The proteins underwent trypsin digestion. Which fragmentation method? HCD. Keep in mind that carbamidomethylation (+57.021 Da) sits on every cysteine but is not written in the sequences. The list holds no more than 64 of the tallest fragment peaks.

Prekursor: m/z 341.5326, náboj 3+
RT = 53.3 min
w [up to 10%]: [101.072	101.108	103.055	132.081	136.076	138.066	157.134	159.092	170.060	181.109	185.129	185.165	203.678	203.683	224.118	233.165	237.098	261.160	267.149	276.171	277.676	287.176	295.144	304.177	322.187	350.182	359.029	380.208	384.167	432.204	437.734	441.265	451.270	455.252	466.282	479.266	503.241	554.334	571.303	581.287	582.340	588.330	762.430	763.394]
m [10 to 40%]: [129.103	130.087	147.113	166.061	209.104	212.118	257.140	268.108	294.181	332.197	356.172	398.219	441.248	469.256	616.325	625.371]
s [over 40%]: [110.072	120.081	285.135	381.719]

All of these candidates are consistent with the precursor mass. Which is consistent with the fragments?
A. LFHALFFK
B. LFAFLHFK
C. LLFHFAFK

A; LFHALFFK.

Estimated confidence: firm
Explained peaks: 147.11 y1 | 294.18 y2 | 441.25 y3 | 554.33 y4 | 625.37 y5 | 762.43 y6 | 381.72 y6(2+) | 455.25 y7(2+) | 261.16 b2 | 398.22 b3 | 469.26 b4 | 582.34 b5 | 129.10 y1-H2O | 130.09 y1-NH3 | 276.17 y2-H2O | 380.21 b3-H2O | 233.17 a2 | 441.27 a4 | 157.13 internal AL-CO | 181.11 internal HA-CO | 185.13 internal AL | 209.10 internal HA | 257.14 internal FH-CO | 267.15 internal FF-CO | 285.14 internal FH | 295.14 internal FF | 322.19 internal HAL | 332.20 internal ALF | 356.17 internal FHA | 479.27 internal ALFF | 101.11 immonium K | 110.07 immonium H | 120.08 immonium F